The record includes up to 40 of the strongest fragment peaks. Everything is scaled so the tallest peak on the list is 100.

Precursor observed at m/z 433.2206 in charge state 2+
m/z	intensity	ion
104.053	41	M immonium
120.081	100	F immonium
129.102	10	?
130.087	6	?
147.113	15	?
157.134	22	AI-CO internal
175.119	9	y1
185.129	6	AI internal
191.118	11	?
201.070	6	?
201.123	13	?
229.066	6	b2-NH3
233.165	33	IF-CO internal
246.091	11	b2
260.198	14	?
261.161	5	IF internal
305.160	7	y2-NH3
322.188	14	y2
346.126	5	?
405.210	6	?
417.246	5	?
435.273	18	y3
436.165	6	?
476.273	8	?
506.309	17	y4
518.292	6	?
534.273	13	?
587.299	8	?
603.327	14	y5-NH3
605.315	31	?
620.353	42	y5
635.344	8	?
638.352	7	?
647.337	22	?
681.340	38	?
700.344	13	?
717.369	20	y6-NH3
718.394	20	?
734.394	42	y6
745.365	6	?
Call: MNNAIFR
Conf.: 0.99
Modified residues: none; Bonds covered: 6 of 6; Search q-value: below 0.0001; From protein: TonB-dependent receptor (Celly_1068, F0REU2); Protein positions: 176-182; Species: Cellulophaga lytica; Precursor neutral mass: 864.427 Da

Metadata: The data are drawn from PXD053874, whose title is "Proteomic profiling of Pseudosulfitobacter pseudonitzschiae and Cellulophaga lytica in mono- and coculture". Species in the dataset: Cellulophaga lytica and Pseudosulfitobacter pseudonitzschiae. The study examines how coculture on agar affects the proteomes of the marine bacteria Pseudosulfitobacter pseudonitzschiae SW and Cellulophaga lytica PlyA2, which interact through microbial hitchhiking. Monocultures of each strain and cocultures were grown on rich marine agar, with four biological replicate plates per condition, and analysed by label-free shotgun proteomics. Conditions of this sample: material: cells from agar colonies; medium: RMAR agar (1.2% agar). The peptides result from digestion with trypsin. Instrument: Orbitrap Exploris 480; fragmentation: HCD.